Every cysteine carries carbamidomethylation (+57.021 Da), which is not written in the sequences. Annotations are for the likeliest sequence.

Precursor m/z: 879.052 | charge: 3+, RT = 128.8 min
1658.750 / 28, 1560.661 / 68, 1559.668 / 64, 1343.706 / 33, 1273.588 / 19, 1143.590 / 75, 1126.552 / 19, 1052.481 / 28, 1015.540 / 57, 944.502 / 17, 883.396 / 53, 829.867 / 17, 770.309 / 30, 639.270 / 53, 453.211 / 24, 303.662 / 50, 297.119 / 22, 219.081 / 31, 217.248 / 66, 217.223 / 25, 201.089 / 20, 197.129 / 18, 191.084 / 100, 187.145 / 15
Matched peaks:
- 453.211: y3
- 639.270: y5
- 770.309: y6
- 883.396: y7
- 1273.588: y10
- 1559.668: y13
- 1658.750: y14
- 829.867: y14^2
- 219.081: b2
- 191.084: a2
- 201.089: internal AE
- 1560.661: y13 13C
Proposed sequence: SMEGQMAELVGNDFDKLMADYDR
Confidence: fairly high, 90%
Elemental formula: C110H171N29O40S3
Monoisotopic mass: 2634.1400 Da
Matched intensity: 54%
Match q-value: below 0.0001
Residues whose order the peaks leave open: S1-M2, E3-L9, G11-D13, F14-K16, A19-D20, Y21-R23

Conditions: organism=Streptococcus mutans serotype C. Conditions of this sample: material: cytoplasmic membrane; medium: Terleckyj defined medium; genotype: wild type. Peptides were produced with trypsin as the protease. The experiment used Q Exactive HF as its mass spectrometer.